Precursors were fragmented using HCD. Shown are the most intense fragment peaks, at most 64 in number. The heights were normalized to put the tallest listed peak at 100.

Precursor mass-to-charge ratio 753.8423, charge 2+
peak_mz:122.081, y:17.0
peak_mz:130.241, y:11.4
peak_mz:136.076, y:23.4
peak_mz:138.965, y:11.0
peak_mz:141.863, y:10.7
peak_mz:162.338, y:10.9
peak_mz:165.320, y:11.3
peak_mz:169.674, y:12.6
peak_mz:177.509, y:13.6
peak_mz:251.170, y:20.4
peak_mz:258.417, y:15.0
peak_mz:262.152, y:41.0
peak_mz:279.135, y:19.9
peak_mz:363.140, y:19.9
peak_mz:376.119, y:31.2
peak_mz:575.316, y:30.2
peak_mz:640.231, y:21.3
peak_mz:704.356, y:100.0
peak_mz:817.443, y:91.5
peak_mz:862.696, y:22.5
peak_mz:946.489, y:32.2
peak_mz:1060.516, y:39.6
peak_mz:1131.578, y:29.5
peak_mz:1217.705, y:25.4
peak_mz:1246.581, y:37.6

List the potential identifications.
MEDANEIQ(deam)EALSR - 0.99

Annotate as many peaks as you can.
262.152,y2
376.119,b3
575.316,y5
704.356,y6
817.443,y7
946.489,y8
1060.516,y9
1131.578,y10
1246.581,y11

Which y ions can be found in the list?
y2, y5, y6, y7, y8, y9, y10 and y11.

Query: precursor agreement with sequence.
The expected m/z is 753.8407, making the error +2.2 ppm.

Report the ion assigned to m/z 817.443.
m/z 817.443: y7, the last 7 residues (IQEALSR), charge 1+.